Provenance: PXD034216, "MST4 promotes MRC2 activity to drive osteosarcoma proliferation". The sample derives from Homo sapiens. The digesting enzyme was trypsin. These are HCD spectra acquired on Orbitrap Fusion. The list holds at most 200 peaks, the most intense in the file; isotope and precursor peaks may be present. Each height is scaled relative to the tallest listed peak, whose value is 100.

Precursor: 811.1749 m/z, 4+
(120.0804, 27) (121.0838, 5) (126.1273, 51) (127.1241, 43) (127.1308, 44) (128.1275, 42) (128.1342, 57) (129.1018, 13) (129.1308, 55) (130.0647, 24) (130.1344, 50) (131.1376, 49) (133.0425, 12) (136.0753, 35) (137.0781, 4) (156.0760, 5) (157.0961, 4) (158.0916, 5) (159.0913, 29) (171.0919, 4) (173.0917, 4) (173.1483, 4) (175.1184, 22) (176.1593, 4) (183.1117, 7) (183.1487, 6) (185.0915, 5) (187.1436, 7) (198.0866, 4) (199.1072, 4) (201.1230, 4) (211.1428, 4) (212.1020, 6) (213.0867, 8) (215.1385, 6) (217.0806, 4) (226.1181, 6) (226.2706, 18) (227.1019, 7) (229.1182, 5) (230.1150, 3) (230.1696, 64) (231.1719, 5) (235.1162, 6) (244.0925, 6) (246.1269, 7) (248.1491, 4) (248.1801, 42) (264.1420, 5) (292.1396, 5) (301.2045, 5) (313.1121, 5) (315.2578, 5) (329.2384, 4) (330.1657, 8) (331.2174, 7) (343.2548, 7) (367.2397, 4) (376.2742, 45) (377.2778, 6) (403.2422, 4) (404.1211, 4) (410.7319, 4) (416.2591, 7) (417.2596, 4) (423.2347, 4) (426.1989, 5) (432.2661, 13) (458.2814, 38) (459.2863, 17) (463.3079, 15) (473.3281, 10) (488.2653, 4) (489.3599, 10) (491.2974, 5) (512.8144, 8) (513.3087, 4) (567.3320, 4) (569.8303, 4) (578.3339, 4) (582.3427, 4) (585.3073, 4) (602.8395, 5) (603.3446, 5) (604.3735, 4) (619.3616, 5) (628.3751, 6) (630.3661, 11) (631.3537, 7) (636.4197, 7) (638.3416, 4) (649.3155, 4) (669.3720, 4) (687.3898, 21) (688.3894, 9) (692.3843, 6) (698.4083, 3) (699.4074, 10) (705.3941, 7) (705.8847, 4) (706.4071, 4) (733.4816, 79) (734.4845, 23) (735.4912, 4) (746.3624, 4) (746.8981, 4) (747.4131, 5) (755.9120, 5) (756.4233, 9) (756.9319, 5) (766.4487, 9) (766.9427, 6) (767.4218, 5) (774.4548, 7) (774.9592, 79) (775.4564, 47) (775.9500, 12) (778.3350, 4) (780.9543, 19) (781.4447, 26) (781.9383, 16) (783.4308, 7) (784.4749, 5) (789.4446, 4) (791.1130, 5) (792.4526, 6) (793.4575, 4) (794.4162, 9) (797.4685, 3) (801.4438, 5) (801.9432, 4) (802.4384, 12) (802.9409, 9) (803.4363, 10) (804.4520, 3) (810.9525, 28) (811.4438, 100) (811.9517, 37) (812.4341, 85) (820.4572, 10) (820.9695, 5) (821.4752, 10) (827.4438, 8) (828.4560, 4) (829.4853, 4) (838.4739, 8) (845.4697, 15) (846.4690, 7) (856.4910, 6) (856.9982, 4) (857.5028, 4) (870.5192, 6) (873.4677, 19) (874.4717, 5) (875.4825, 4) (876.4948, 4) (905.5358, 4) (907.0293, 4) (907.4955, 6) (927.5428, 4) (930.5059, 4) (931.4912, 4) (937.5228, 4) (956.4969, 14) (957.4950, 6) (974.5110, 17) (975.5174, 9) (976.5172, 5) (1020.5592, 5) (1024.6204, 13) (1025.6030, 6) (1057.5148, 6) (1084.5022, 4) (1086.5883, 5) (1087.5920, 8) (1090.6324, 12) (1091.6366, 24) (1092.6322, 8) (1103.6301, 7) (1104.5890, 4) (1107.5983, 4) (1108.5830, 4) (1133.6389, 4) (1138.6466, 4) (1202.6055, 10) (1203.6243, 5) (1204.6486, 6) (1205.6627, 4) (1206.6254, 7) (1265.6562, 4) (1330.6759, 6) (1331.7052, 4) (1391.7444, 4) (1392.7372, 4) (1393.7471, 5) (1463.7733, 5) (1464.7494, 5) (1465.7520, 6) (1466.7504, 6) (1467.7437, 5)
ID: [TMT6plex]-TTPTGWTLDQC[Carbamidomethyl]IQTGVDNPGHPFIK[TMT6plex] (confident, 99%)
Mods: a TMT 6/10/11-plex tag on the N-terminus, carbamidomethylation on C11 and a TMT 6/10/11-plex tag on K25; Formula: C139[13C]8H227N35[15N]2O43S; Precursor mass error: +1.9 ppm; Share of listed intensity explained: 42%; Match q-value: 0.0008; Precursor neutral mass: 3240.670 Da; Order not shown by the fragments: P3-T4, I12-Q13, G15-D17, G20-H21
What each peak is: 120.0804 = Imm-F, 121.0838 = Imm-F iso1, 126.1273 = reporter, 127.1241 = reporter, 127.1308 = reporter, 128.1275 = reporter, 128.1342 = reporter, 129.1308 = reporter, 130.1344 = reporter, 131.1376 = reporter, 133.0425 = Imm-C(cam), 159.0913 = Imm-W, 230.1696 = intact tag, 231.1719 = intact tag iso1, 292.1396 = internal-PGH, 330.1657 = internal-TLD, 331.2174 = b1+, 367.2397 = y4++, 376.2742 = y1+, 377.2778 = y1+ iso1, 404.1211 = internal-DQC[Carbamidomethyl], 426.1989 = internal-VDNP, 432.2661 = b2+, 489.3599 = y2+, 512.8144 = y7++, 569.8303 = y8++, 630.3661 = b4+, 636.4197 = y3+, 669.3720 = b5-H2O+, 687.3898 = b5+, 688.3894 = b5+ iso1, 705.3941 = y11++, 733.4816 = y4+, 734.4845 = y4+ iso1, 735.4912 = y4+ iso2, 746.8981 = y12-H2O++, 747.4131 = y12-NH3++, 755.9120 = y12++, 845.4697 = a6+, 846.4690 = a6+ iso1, 873.4677 = b6+, 874.4717 = b6+ iso1, 875.4825 = b6+ iso2, 876.4948 = y14++, 927.5428 = y6+, 956.4969 = y15++, 974.5110 = b7+, 975.5174 = b7+ iso1, 976.5172 = b7+ iso2, 1024.6204 = y7+, 1087.5920 = b8+, 1138.6466 = y8+, 1202.6055 = b9+, 1330.6759 = b10+, 1391.7444 = y11-H2O+, 1392.7372 = y11-NH3+, 1393.7471 = y11-NH3+ iso1